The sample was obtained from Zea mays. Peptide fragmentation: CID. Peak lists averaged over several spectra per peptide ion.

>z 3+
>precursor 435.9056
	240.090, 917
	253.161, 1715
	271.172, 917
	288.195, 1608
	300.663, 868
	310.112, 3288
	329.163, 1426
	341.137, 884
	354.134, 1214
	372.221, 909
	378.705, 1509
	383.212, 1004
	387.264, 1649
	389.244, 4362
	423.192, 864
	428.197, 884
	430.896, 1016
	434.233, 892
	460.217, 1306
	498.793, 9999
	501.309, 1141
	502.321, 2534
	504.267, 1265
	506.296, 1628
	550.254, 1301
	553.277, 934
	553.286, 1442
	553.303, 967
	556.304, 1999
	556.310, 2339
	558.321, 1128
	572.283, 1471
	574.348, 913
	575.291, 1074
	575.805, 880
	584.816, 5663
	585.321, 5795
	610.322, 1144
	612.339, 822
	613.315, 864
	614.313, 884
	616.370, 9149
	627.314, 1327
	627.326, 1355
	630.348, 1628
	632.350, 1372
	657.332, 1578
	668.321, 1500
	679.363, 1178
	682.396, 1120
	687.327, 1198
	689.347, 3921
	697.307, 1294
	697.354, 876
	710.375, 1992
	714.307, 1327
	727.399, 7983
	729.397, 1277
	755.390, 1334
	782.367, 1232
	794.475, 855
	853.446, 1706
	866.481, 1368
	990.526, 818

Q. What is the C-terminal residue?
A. R (arginine).

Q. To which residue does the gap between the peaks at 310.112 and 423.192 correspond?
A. The step is 113.080; leucine or isoleucine (L/I) has residue mass 113.084 and matches it.

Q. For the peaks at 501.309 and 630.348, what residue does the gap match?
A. For a gap of 129.039, the match is glutamate (E), with residue mass 129.043.

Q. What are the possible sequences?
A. HGDIRPENVIR
Posterior probability: 99%

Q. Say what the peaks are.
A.
271.17  y2-17
288.20  y2
310.11  b3
341.14  internal PEN
387.26  y3
423.19  b4
460.22  b8(2+)
498.79  y8(2+)
501.31  y4
553.29  internal PENVI
556.31  y9(2+)
575.81  y10-18(2+)
584.82  y10(2+)
585.32  y10(2+) isotope
612.34  y5-18
613.32  y5-17
630.35  y5
710.38  y6-17
727.40  y6
866.48  y7-17